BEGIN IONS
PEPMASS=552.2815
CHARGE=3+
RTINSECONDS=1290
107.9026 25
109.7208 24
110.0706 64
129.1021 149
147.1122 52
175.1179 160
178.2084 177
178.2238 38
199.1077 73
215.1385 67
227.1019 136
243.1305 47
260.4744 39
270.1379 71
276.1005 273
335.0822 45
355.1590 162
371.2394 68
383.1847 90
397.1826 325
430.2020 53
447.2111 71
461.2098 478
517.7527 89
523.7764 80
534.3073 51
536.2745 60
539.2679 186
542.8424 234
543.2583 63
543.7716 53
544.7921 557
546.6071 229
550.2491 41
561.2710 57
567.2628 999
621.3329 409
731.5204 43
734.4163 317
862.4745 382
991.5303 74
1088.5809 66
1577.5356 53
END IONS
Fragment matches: 110.07 [immonium H], 175.12 [y1], 199.11 [PE-CO internal], 227.10 [PE internal], 355.16 [PEQ internal], 371.24 [y3], 397.18 [b7 2+], 430.20 [b4], 461.21 [b8 2+], 517.75 [b9 2+], 534.31 [y4], 536.27 [y9-NH3 2+], 539.27 [a5], 544.79 [y9 2+], 546.61 [precursor-NH3 3+], 561.27 [b10 2+], 567.26 [b5], 621.33 [y5], 734.42 [y6], 862.47 [y7], 991.53 [y8], 1088.58 [y9]
ID: RGESHPEQISYPVR [confident, 99%]
Modifications: none
Chemical formula: C71H111N23O23
Monoisotopic mass: 1653.8223 Da
Precursor error: +0.2 ppm
Share of listed intensity explained: 74%
Cleavages seen: 9 of 13
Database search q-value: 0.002
Precursor neutral mass: 1653.823 Da
Stretches of unproven order: R1-S4, P12-V13

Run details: Experimental condition: run type: standard; material: synthetic tryptic peptide pool. The fragmentation method was HCD, and the measurements were made on Orbitrap Fusion ETD. The peptides are synthetic standards.